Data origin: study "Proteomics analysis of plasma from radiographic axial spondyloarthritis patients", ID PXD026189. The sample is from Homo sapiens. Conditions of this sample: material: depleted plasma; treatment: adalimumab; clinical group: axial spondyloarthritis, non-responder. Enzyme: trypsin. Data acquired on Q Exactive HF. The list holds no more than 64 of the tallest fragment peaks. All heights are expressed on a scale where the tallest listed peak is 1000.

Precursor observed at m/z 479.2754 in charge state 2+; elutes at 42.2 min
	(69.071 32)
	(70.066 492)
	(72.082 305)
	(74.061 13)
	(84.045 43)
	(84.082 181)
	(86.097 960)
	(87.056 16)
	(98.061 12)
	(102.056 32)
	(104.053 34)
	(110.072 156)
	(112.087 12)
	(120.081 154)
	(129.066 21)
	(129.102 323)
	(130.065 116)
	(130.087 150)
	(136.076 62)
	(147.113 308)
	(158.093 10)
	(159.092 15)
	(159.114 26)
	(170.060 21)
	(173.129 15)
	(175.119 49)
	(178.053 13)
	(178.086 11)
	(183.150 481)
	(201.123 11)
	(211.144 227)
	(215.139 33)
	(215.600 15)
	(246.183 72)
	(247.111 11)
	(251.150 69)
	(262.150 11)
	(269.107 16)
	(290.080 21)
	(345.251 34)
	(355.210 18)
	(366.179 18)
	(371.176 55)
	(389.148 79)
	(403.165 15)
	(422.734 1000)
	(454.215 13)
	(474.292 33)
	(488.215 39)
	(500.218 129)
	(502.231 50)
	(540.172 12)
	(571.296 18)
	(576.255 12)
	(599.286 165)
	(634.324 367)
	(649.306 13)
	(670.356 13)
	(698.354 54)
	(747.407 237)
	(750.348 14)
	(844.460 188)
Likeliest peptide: IPIC[Carbamidomethyl]EVVK, probability 99%
Chemical formula: C43H76N10O12S; Calculated mass: 956.5365 Da; Mass error: -0.3 ppm; Cleavages seen: 7 of 7; Protein match: Complement factor H (CFH, P08603); Species: Homo sapiens; Neutral mass: 956.536 Da
Marked peaks: immonium P at 70.07, immonium V at 72.08, immonium E-H2O at 84.05, immonium K-NH3 at 84.08, immonium L/I at 86.10, immonium E at 102.06, y1-H2O at 129.10, y1-NH3 at 130.09, y1 at 147.11, a2 at 183.15, b2 at 211.14, y2 at 246.18, int(C[Carbamidomethyl]E) at 290.08, y3 at 345.25, int(PIC[Carbamidomethyl]) at 371.18, int(C[Carbamidomethyl]EV) at 389.15, int(IC[Carbamidomethyl]E) at 403.17, y7^2 at 422.73, y4 at 474.29, int(C[Carbamidomethyl]EVV) at 488.22, int(PIC[Carbamidomethyl]E) at 500.22, int(IC[Carbamidomethyl]EV) at 502.23, int(PIC[Carbamidomethyl]EV) at 599.29, y5 at 634.32, int(PIC[Carbamidomethyl]EVV) at 698.35, y6 at 747.41, y7 at 844.46